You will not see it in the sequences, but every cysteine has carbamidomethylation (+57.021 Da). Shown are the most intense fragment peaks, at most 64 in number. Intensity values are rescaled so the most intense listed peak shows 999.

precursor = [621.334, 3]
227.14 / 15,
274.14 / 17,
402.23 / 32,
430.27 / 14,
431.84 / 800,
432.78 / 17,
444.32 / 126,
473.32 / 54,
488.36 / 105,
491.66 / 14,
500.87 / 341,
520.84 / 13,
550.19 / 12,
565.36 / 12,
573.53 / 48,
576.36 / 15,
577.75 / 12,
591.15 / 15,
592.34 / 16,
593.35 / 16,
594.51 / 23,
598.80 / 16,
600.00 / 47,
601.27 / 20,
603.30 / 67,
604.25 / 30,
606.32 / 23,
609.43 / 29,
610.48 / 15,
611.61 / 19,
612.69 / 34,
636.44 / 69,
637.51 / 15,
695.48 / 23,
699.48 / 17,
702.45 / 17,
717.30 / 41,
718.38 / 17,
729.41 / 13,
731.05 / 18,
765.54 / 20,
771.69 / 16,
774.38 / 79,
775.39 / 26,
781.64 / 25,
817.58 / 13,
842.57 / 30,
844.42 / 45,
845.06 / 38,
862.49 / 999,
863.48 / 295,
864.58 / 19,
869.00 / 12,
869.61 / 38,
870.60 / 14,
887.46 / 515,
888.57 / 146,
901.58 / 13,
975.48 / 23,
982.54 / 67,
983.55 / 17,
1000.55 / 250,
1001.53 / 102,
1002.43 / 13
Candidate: SAAAM[+15.9949]AVVGLLPEYAQVR
Assignment confidence: almost certain
Competing matches: n/a
PTMs: oxidation on M5
Formula: C82H136N22O25S
Share of listed intensity explained: 83%
Protein match: Oligopeptide transport ATP-binding protein OppD (oppD, P9WQJ5)
Residues: 48-65
Organism: Mycobacterium tuberculosis
Assigned peaks:
y3 +QVR	402.23
y4 +A	473.32
y5 +Y	636.44
y7 +PE	862.49
y7 2+	431.84
y8 +L	975.48
y8 2+	488.36
y10 2+ +GL	573.53
y14 2+	781.64
b8	717.30
b9 +G	774.38
b10 +L	887.46
b10 2+	444.32
b11 +L	1000.55
b11 2+	500.87
b14 2+ +PEY	695.48
b11-H2O	982.54
y5 M+1	637.51
b8 M+1	718.38
b9 M+1	775.39
y7 M+1	863.48
b10 M+1	888.57
b11-H2O M+1	983.55
b11 M+1	1001.53

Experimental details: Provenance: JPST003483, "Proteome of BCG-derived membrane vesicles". organism=Mycobacterium tuberculosis variant bovis BCG. Experimental condition: strain: BCG; material: membrane vesicles; extract: SDS-PAGE in-gel tryptic digest. For digestion, trypsin was used. Spectra were acquired on LTQ Orbitrap Velos Pro. Fragment masses are of low resolution, good to about 0.5 m/z.